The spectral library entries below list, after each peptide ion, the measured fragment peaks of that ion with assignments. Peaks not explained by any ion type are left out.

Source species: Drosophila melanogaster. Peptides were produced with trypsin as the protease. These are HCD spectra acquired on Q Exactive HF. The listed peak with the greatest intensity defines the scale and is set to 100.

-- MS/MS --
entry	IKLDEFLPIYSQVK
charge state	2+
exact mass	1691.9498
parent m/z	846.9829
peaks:
{1451.783, 36%} y12
{1338.688, 21%} y11
{1223.670, 10%} y10
{1094.633, 15%} y9
{1069.634, 6%} b9
{947.558, 19%} y8
{859.495, 13%} b7
{834.473, 84%} y7
{790.445, 14%} y13^2
{746.409, 12%} b6
{688.366, 8%} int(PIYSQV)
{624.335, 20%} y5
{589.294, 9%} int(PIYSQ)
{505.227, 9%} int(LDEF)
{470.297, 7%} b4
{461.274, 13%} y4
{392.144, 8%} int(DEF)
{358.162, 5%} int(LDE)
{357.213, 7%} y3-NH3
{355.269, 12%} b3
{337.259, 3%} b3-H2O
{246.181, 6%} y2
{242.186, 24%} b2
{147.113, 7%} y1
{136.075, 6%} Y immonium
{129.102, 100%} y1-H2O
{120.081, 8%} F immonium
Estimated confidence: confident

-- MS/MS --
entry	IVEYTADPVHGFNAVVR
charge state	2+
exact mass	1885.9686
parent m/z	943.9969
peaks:
{1674.815, 6%} y15
{1545.789, 7%} y14
{1382.715, 13%} y13
{1281.674, 16%} y12
{1210.636, 19%} y11
{1095.608, 100%} y10
{998.557, 4%} y9
{899.487, 24%} y8
{837.917, 8%} y15^2
{828.908, 4%} y15-H2O^2
{792.376, 4%} b7
{773.393, 8%} y14^2
{762.427, 31%} y7
{705.405, 4%} y6
{691.860, 7%} y13^2
{606.318, 5%} b5
{605.821, 4%} y11^2
{588.306, 4%} b5-H2O
{548.309, 17%} y10^2
{505.268, 4%} b4
{487.252, 4%} b4-H2O
{451.184, 6%} int(YTAD)
{450.246, 11%} y8^2
{342.202, 20%} b3
{293.114, 4%} int(EY)
{288.120, 4%} int(TAD)
{265.120, 6%} int(YT)
{247.108, 4%} int(YT-H2O)
{229.118, 5%} int(VE)
{213.160, 22%} b2
{185.165, 20%} a2
{175.119, 12%} y1
{136.076, 4%} Y immonium
Estimated confidence: confident

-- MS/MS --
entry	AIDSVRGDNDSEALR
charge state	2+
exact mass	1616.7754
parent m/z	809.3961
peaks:
{1330.571, 9%} b13
{1259.526, 24%} b12
{1115.487, 9%} y10-NH3
{1043.474, 66%} b10
{976.421, 14%} y9
{814.406, 24%} b8
{804.377, 41%} y7
{800.378, 28%} precursor-H2O^2
{659.820, 100%} y12^2
{642.362, 9%} b6
{575.312, 85%} y5
{359.238, 27%} y3
{271.175, 9%} y2-NH3
{185.128, 9%} b2
{175.120, 60%} y1
{157.133, 23%} a2
Estimated confidence: confident